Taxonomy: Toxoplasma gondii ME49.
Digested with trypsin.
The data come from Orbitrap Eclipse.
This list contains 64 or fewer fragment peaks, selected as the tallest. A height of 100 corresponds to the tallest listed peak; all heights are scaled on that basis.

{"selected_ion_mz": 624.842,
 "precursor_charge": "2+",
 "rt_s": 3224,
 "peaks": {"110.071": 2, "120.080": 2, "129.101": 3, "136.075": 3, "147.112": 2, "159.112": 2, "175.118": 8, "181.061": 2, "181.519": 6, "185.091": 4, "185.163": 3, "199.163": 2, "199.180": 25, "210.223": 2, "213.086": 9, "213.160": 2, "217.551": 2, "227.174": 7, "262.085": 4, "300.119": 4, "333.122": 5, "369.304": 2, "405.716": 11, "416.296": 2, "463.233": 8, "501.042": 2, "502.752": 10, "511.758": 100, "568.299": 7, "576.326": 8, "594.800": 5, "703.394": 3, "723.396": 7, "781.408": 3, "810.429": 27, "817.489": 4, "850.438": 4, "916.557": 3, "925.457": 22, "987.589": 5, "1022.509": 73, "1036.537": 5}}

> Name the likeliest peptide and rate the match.
ILPDSFC[Carbamidomethyl]LKR
Confidence: 99%
Also possible: -

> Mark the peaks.
120.080 -> imm F; 175.118 -> y1+; 185.091 -> int. PD-CO; 199.180 -> a2+; 213.086 -> int. PD; 227.174 -> b2+; 300.119 -> int. PDS; 405.716 -> y6++; 416.296 -> y3+; 463.233 -> y7++; 502.752 -> y8-H2O++; 511.758 -> y8++; 568.299 -> y9++; 576.326 -> y4+; 723.396 -> y5+; 810.429 -> y6+; 925.457 -> y7+; 1022.509 -> y8+